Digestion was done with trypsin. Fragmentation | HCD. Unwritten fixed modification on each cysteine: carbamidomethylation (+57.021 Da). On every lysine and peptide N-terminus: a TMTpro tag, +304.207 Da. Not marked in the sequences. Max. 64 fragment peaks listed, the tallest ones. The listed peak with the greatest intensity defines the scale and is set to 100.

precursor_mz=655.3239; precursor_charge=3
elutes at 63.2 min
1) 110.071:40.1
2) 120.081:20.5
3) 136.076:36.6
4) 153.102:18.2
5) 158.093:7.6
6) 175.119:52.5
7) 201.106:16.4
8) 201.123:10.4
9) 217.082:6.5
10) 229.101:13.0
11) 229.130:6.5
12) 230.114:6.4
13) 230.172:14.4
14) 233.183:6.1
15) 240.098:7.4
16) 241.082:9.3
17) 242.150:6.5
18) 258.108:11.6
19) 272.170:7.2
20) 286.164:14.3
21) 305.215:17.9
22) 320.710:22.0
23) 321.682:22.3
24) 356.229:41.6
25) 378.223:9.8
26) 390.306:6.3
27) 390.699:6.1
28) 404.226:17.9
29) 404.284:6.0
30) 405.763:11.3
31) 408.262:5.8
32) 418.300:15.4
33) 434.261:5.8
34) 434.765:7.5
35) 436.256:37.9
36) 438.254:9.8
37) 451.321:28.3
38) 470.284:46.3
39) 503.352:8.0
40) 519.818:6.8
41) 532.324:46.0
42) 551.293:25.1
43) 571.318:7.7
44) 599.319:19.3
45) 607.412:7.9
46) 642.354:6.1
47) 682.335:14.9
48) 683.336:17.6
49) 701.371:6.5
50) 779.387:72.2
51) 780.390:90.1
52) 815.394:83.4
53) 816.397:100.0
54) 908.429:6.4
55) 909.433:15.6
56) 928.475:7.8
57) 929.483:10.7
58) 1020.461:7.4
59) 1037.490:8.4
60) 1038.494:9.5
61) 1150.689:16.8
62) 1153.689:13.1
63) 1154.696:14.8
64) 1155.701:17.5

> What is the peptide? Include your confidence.
* MYTDIQEPMFSAAR, confident, 99%

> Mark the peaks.
120.081 (immonium F) | 136.076 (immonium Y) | 158.093 (y1-NH3) | 175.119 (y1) | 229.130 (y2-NH3) | 230.114 (int(SAA)) | 305.215 (cleaved tag) | 404.226 (y4) | 408.262 (a1) | 436.256 (b1) | 551.293 (y5) | 571.318 (a2) | 599.319 (b2) | 682.335 (y6) | 779.387 (y7) | 815.394 (b4) | 908.429 (y8) | 928.475 (b5)

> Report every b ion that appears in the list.
b1, b2, b4 and b5.